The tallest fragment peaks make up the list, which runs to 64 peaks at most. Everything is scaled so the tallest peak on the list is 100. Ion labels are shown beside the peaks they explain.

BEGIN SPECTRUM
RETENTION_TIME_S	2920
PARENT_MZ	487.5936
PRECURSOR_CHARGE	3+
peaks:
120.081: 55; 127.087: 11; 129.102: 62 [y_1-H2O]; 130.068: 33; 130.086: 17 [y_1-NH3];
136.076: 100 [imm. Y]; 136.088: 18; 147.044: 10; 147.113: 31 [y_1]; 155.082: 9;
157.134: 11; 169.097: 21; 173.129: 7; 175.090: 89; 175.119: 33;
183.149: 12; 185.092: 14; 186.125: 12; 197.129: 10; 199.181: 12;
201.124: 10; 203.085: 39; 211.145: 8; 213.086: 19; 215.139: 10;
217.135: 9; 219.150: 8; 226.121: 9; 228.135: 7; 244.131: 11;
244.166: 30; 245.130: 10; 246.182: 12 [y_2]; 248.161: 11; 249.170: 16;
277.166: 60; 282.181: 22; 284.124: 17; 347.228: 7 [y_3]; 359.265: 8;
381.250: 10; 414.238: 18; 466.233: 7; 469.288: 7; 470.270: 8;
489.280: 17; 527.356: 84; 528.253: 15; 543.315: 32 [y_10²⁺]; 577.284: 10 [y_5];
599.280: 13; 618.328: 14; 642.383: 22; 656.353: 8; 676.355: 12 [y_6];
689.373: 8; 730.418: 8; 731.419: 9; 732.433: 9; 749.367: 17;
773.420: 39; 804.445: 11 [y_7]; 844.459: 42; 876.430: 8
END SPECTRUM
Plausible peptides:
* YPDPAIKVN[+0.9840]DTVK - 95%
Mods: deamidation on N9 | Calculated monoisotopic mass: 1459.7559 Da | Mass error: +2.1 ppm | Intensity explained: 22% | Cleavages seen: 7 of 12 | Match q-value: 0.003 | Observed mass: 1459.759 Da | Order not shown by the fragments: Y1-D3, P4-I6, N9-D10

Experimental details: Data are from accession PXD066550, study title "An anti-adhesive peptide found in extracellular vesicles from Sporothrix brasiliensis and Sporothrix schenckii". The sample is from Sporothrix sp. Digestion protease: trypsin. The mass spectrometer used was Orbitrap Exploris 480, with HCD as the fragmentation method.